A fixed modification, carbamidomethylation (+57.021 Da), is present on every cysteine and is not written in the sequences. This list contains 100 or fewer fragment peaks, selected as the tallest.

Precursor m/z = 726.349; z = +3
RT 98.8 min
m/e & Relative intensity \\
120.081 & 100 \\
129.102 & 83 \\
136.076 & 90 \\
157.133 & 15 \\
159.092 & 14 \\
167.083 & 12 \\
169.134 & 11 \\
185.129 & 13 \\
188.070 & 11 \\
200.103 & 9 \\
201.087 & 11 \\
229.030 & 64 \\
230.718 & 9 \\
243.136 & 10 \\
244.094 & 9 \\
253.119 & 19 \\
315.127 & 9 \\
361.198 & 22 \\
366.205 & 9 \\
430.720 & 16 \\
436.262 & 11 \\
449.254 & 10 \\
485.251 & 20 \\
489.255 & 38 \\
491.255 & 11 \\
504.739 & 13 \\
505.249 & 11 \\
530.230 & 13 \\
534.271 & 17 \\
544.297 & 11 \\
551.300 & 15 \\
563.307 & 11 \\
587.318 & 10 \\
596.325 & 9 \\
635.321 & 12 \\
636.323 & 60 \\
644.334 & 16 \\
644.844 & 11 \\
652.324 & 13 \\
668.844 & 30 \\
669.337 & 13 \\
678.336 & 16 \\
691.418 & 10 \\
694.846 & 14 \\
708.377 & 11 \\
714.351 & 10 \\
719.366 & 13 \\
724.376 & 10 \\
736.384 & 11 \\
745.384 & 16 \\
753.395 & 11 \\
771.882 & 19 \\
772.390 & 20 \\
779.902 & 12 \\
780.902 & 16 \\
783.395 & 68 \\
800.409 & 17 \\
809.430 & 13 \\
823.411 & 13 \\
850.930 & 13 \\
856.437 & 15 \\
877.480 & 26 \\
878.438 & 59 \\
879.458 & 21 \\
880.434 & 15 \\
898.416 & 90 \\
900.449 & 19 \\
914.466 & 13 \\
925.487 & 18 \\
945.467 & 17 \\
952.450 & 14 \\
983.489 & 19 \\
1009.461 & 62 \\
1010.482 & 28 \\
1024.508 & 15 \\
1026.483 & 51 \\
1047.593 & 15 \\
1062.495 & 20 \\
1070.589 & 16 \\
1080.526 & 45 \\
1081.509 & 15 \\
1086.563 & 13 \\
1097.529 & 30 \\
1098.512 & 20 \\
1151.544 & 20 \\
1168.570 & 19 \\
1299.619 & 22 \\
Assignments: Imm-F at 120.081; y6 at 898.416; y5 at 783.395; y7-NH3 at 1009.461; y4 at 636.323; b7 at 878.438; y7 at 1026.483; b9 at 1080.526; y3 at 489.255; y8 at 1097.529; y2 at 361.198; y10 at 1299.619; b9-H2O at 1062.495; b10 at 1151.544; y9 at 1168.570; b4-NH3 at 534.271; b7-H2O^2+ at 430.720; b4 at 551.300; Imm-W at 159.092; PTEMA internal at 530.230; y7-H2O^2+ at 504.739; b8^2+ at 505.249; AQ internal at 200.103; b6-H2O^2+ at 366.205; QD internal at 244.094
ID: KFFQPTEMAAQDFFQRW (prob. 0.99)
Modified residues: none; Molecular formula: C103H141N25O26S; Calculated monoisotopic mass: 2176.0200 Da; Explained intensity: 43%; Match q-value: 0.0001; Taxon: Homo sapiens

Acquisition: The sample analysed here came from Homo sapiens. Sample details: material: frontal cortex; clinical group: Alzheimer's disease. Digestion protease: Lys-N. Instrument and fragmentation method: Orbitrap Eclipse, HCD.